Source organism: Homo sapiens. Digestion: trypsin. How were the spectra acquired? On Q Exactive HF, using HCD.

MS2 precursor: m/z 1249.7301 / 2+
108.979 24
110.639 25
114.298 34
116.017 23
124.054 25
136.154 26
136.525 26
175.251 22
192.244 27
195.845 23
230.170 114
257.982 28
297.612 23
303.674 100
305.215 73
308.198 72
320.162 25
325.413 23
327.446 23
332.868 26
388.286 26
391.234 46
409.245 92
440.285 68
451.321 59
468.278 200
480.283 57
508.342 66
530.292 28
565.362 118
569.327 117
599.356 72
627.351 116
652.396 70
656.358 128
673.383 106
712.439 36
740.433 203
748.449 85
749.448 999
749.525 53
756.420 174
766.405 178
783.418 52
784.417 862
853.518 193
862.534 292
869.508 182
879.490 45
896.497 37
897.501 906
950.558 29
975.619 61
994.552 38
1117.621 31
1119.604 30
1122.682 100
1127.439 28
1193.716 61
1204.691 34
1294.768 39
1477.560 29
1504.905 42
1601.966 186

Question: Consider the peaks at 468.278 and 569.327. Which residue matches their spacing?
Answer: The two peaks differ by 101.049; this matches threonine (T), residue mass 101.048.

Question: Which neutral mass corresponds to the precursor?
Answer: With 1.00728 as the proton mass, (m/z − 1.00728) × 2 = 2497.446 Da.

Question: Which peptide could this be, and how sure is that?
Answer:
- [TMTpro]-YTSQLPPLTAFILPSGGK[TMTpro] (0.99)

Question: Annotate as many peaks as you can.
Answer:
y1: 451.321
y2: 508.342
y3: 565.362
y4: 652.396
y5: 749.448
y6: 862.534
y7: 975.619
y8: 1122.682
y9: 1193.716
y10: 1294.768
y12: 1504.905
y13: 1601.966
b1: 468.278
b2: 569.327
b3: 656.358
b4: 784.417
b5: 897.501
b6: 994.552
b8: 1204.691
b4-H2O: 766.405
b5-H2O: 879.490
a1: 440.285
a4: 756.420
a5: 869.508
internal LPP: 308.198
internal TAF: 320.162
internal PPLT: 409.245
internal PPLTA: 480.283
internal PPLTAF: 627.351
tag ion: 305.215

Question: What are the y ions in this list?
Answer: y1, y2, y3, y4, y5, y6, y7, y8, y9, y10, y12 and y13.